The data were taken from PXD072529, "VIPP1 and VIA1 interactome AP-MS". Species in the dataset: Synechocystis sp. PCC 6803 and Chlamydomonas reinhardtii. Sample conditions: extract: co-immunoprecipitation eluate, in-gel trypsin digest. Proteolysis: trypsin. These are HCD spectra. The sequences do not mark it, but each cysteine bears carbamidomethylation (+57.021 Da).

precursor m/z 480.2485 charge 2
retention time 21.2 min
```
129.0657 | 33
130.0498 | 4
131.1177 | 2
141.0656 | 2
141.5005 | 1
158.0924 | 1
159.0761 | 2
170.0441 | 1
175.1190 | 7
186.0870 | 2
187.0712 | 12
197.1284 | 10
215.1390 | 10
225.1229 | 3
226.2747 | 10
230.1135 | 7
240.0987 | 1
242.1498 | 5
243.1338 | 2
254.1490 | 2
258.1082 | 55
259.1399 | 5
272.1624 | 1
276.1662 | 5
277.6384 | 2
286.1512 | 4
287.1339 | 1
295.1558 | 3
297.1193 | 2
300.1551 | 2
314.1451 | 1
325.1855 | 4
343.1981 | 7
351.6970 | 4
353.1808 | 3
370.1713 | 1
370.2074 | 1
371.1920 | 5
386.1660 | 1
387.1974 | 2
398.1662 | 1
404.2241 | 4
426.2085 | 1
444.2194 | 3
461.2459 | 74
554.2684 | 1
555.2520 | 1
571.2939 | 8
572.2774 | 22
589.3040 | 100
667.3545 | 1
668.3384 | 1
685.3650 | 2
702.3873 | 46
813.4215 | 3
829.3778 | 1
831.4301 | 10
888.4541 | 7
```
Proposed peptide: AGEIQGQTR
Reliability: 99%
Mods: none
Elemental formula: C38H66N14O15
Intensity explained: 89%
Bond coverage: 8 of 8
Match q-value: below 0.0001
Observed mass: 958.482 Da
Fragment matches:
y1: 175.1190
y2: 276.1662
y3: 404.2241
y4: 461.2459
y5: 589.3040
y5++: 295.1558
y6: 702.3873
y6++: 351.6970
y7: 831.4301
y8: 888.4541
b2: 129.0657
b3: 258.1082
b4: 371.1920
y1-NH3: 158.0924
y2-NH3: 259.1399
y3-NH3: 387.1974
y4-NH3: 444.2194
y5-H2O: 571.2939
y5-NH3: 572.2774
y5-H2O++: 286.1512
y6-NH3: 685.3650
y7-H2O: 813.4215
b3-H2O: 240.0987
b4-H2O: 353.1808
a3: 230.1135
a4: 343.1981
internal-GE-CO: 159.0761
internal-QG: 186.0870
internal-GE: 187.0712
internal-EI-CO: 215.1390
internal-EI-H2O: 225.1229
internal-IQ: 242.1498
internal-EI: 243.1338
internal-GQT: 287.1339
internal-GEI: 300.1551
internal-QGQ: 314.1451